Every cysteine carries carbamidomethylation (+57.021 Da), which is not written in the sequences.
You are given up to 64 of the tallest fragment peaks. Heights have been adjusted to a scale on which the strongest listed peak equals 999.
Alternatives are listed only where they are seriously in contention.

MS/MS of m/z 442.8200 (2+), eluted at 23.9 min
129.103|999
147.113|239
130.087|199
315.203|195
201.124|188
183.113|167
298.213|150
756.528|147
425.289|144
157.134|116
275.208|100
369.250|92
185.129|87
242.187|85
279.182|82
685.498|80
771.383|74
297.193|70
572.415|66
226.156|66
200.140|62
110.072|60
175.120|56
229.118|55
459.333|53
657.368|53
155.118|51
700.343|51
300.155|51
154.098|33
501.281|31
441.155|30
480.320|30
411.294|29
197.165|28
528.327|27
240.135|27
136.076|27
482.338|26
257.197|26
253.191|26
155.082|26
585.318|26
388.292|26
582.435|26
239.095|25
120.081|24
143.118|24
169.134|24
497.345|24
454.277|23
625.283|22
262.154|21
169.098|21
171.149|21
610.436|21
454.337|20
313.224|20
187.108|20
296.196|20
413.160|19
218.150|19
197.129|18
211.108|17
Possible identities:
1. KALLALKK: low
2. KALIALKK: low
These differ only by I and L, which have the same mass.
Assignments, assuming the first:
129.103,y1-H2O
130.087,y1-NH3
147.113,y1
183.113,b2-NH3
200.140,b2
257.197,y2-H2O
275.208,y2
296.196,b3-NH3
298.213,int ALL
313.224,b3
369.250,int ALLA
388.292,y3
411.294,int LLAL
459.333,y4
480.320,b5-NH3
497.345,b5
572.415,y5
685.498,y6
756.528,y7

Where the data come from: The sample was taken from Homo sapiens. Protease for the digest: trypsin. Fragmentation method: HCD.